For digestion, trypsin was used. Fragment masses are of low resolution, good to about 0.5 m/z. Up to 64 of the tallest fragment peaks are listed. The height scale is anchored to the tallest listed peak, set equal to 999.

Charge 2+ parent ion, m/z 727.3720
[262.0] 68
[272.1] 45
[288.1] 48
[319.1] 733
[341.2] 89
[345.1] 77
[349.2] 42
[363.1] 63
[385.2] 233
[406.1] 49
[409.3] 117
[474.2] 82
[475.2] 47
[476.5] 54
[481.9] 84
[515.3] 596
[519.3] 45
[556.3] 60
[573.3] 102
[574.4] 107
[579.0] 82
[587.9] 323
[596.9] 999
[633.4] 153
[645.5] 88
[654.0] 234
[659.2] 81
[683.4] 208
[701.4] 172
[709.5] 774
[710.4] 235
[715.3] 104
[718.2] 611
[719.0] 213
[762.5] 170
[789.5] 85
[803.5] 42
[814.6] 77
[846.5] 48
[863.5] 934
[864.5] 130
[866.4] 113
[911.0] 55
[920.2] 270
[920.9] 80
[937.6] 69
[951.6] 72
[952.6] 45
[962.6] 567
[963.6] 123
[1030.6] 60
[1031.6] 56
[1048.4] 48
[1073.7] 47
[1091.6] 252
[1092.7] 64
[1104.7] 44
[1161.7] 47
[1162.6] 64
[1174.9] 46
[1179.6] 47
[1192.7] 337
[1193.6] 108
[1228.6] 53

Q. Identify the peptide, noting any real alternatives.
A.
1. FNTEVTENLMKK (confident, 99%)

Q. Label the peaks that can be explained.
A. {"406.1": "y3", "519.3": "y4", "633.4": "y5", "762.5": "y6", "863.5": "y7", "962.6": "y8", "481.9": "y8++", "1091.6": "y9", "1192.7": "y10", "596.9": "y10++", "654.0": "y11++", "262.0": "b2", "363.1": "b3", "1179.6": "b10", "846.5": "y7-NH3", "1073.7": "y9-H2O", "587.9": "y10-H2O++", "345.1": "b3-H2O", "474.2": "b4-H2O", "573.3": "b5-H2O", "574.4": "b5-NH3", "803.5": "b7-H2O", "1030.6": "b9-H2O", "1162.6": "b10-NH3", "718.2": "precursor-H2O++", "864.5": "y7 isotope", "963.6": "y8 isotope", "1092.7": "y9 isotope", "1193.6": "y10 isotope"}

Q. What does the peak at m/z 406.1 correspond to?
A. m/z 406.1 is identified as y3, representing the last 3 residues (MKK), charge 1+.

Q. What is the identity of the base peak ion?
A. The identity of the m/z 596.9 peak is y10++: the last 10 residues (TEVTENLMKK), charge 2+.